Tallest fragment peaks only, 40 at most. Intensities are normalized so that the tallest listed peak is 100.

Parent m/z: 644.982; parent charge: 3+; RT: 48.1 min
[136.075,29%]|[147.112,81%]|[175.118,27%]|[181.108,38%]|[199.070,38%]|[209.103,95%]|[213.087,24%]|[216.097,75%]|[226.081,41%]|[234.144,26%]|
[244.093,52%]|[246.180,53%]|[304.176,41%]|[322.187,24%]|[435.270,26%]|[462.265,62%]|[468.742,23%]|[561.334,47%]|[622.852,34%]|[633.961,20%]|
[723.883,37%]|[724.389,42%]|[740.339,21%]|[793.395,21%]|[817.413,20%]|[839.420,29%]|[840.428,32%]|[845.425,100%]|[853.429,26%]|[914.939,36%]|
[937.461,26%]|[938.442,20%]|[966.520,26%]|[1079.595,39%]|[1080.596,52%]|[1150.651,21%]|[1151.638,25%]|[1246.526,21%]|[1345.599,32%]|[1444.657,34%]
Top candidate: NEGGESDWVRTEEVVVK 0.90
Formula: C82H129N23O31
Monoisotopic mass: 1931.9225 Da
Intensity explained: 34%
Backbone bonds with an ion: 5 of 16
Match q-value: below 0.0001
Organism: Mus musculus
Neutral mass: 1931.924 Da
Residues the ladder does not order: N1-E2, G3-E5, S6-D7, W8-V15
Explained peaks:
147.112 y1
216.097 a2
226.081 b2-H2O
244.093 b2
246.180 y2
622.852 y10++
723.883 y12++
724.389 y12++ isotope
845.425 y15++
Likely co-fragmented peptide: HALIIYDDLSK, charge 2, m/z 644.35; its peaks: b2 209.103, y2 234.144, b3 322.187, b4 435.270, y7 853.429, y9 1079.595

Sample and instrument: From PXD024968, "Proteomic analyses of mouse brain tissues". In terms of species, the sample is from Mus musculus. enzyme=trypsin. MS instrument: Q Exactive HF | fragmentation: HCD.